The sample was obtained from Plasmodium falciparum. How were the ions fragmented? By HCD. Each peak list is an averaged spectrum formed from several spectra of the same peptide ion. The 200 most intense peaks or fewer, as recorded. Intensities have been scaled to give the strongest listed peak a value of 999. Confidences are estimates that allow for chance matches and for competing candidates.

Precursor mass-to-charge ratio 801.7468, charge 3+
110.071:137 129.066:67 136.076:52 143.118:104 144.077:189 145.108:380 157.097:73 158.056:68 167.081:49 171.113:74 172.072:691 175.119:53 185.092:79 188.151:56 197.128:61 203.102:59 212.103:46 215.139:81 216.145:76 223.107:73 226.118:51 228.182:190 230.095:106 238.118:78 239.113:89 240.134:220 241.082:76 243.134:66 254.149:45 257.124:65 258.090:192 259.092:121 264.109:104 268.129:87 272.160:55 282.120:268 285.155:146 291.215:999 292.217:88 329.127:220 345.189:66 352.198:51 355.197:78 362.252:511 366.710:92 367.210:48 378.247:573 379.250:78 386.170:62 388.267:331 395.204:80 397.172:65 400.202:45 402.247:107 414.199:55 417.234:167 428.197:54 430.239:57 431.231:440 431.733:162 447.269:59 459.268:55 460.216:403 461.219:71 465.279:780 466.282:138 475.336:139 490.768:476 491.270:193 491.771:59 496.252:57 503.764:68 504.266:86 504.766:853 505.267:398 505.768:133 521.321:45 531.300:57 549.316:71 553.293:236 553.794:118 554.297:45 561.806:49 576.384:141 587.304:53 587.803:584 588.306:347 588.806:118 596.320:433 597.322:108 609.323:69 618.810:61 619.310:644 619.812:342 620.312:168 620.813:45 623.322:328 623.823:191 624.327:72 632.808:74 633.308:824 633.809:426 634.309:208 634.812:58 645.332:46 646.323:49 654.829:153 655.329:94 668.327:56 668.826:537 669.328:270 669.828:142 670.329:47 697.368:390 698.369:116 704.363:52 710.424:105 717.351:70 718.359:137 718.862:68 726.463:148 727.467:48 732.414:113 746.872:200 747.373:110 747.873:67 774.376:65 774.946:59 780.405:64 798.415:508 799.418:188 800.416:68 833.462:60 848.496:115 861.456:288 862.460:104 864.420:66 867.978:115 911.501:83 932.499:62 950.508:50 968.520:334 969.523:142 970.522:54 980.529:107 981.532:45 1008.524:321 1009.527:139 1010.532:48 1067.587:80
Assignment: [+144.1021]-AEDK[+144.1021]EFPC[+57.0215]AVGITTMSSK[+144.1021], probability 99%
Elemental formula: C95[13C]9H171N24[15N]3O33S2 | Monoisotopic mass: 2402.2187 Da | Matched intensity: 59% | Order taken from the database: none
Annotation: y1 291.215 | y2 378.247 | y3 465.279 | y4 596.320 | y5 697.368 | y6 798.415 | y7 911.501 | y8 968.520 | y9 1067.587 | b1 216.145 | b2 345.189 | b3 460.216 | b4 732.414 | b4^2 366.710 | b5 861.456 | b5^2 431.231 | b6 1008.524 | b6^2 504.766 | b7^2 553.293 | b8^2 633.308 | b9^2 668.826 | b10^2 718.359 | b11^2 746.872 | y3-H2O 447.269 | y6-H2O 780.405 | y8-H2O 950.508 | b6-NH3^2 496.252 | a1 188.151 | a5 833.462 | a6 980.529 | internal AV-CO 143.118 | internal VG 157.097 | internal AV 171.113 | internal TT-H2O 185.092 | internal IT-H2O 197.128 | internal TT 203.102 | internal IT 215.139 | internal PC[+57.0215]-CO 230.095 | internal GIT-H2O 254.149 | internal PC[+57.0215] 258.090 | internal GIT 272.160 | internal PC[+57.0215]A 329.127 | internal K[+144.1021]E 402.247 | internal PC[+57.0215]AV 428.197 | internal K[+144.1021]EF-H2O 531.300 | internal K[+144.1021]EF 549.316 | internal EDK[+144.1021]E 646.323 | tag ion 145.108 | y1 iso1 292.217 | b4^2 iso1 367.210 | y2 iso1 379.250 | b5^2 iso1 431.733 | b3 iso1 461.219 | y3 iso1 466.282 | b6^2 iso1 505.267 | b6^2 iso2 505.768 | b7^2 iso1 553.794 | b7^2 iso2 554.297 | y4 iso1 597.322 | b8^2 iso1 633.809 | b8^2 iso2 634.309 | b8^2 iso3 634.812 | b9^2 iso1 669.328 | b9^2 iso2 669.828 | b9^2 iso3 670.329 | y5 iso1 698.369 | b10^2 iso1 718.862 | b11^2 iso1 747.373 | b11^2 iso2 747.873 | y6 iso1 799.418 | y6 iso2 800.416 | b5 iso1 862.460 | y8 iso1 969.523 | y8 iso2 970.522 | a6 iso1 981.532 | b6 iso1 1009.527 | b6 iso2 1010.532